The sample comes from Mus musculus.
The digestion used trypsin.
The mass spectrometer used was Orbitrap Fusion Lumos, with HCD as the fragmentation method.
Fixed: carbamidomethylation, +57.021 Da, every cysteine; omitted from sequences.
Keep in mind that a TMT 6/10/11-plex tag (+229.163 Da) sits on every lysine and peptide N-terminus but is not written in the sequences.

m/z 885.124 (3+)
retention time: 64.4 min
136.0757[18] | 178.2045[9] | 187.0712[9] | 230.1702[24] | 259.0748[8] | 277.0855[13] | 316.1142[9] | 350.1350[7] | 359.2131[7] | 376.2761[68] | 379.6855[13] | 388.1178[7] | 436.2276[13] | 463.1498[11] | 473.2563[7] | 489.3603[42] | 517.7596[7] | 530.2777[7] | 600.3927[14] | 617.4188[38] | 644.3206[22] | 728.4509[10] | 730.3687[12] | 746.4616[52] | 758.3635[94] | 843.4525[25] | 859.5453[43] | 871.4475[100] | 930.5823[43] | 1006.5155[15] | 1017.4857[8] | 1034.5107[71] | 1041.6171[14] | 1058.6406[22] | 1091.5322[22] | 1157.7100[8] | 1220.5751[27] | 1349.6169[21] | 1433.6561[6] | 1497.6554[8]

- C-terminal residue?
  Lysine, K.

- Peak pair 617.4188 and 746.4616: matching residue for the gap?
  With a residue mass of 129.0426, glutamate (E) matches the gap of 129.0428.

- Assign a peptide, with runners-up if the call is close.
  EGGGNNLYGEEM(ox)VQALEQLK
ID confidence: 0.99

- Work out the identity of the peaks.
  376.28: y1
489.36: y2
617.42: y3
746.46: y4
859.55: y5
930.58: y6
1058.64: y7
1157.71: y8
359.21: b1
473.26: b3
530.28: b4
644.32: b5
758.36: b6
871.45: b7
1034.51: b8
1091.53: b9
1220.58: b10
1349.62: b11
600.39: y3-NH3
728.45: y4-H2O
1041.62: y7-NH3
1017.49: b8-NH3
730.37: a6
843.45: a7
1006.52: a8
187.07: int GE
259.07: int EM(ox)-H2O
277.09: int EM(ox)
316.11: int GEE
350.14: int YGE
463.15: int GEEM(ox)
136.08: imm. Y
230.17: cleaved tag

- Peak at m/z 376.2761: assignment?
  The ion y1 accounts for m/z 376.2761: the last residue (K), charge 1+.

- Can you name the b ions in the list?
  b1, b3, b4, b5, b6, b7, b8, b9, b10 and b11.

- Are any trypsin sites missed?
  No missed sites.